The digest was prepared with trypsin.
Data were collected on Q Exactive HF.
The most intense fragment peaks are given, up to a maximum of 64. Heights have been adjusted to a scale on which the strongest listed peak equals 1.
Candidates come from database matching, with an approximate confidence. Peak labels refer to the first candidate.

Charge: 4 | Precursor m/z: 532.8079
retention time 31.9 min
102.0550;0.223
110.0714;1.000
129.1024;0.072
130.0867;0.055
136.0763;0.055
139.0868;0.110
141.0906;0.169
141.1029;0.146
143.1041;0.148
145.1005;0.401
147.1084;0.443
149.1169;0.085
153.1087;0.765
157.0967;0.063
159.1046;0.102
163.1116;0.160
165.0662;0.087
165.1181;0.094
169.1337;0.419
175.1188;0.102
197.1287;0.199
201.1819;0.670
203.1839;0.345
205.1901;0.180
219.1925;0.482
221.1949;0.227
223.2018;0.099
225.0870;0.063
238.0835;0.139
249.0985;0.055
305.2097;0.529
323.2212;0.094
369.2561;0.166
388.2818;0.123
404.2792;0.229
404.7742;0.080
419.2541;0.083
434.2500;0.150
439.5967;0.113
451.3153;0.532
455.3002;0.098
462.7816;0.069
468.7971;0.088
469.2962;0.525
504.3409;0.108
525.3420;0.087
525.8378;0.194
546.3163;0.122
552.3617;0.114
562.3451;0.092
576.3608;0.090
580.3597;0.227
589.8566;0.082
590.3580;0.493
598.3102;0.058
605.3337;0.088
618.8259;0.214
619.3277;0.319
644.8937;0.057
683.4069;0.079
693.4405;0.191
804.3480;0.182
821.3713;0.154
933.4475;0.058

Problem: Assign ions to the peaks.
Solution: 110.0714 -> H immonium | 451.3153 -> y1 | 305.2097 -> cleaved tag | 469.2962 -> b3++ | 590.3580 -> b5++ | 102.0550 -> E immonium | 525.8378 -> b4++ | 369.2561 -> b1++ | 552.3617 -> y2 | 439.5967 -> b6+++ | 404.7742 -> b2++ | 683.4069 -> y3

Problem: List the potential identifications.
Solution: [iTRAQ8plex]-K[iTRAQ8plex]AEIEHEMTK[iTRAQ8plex] - 0.99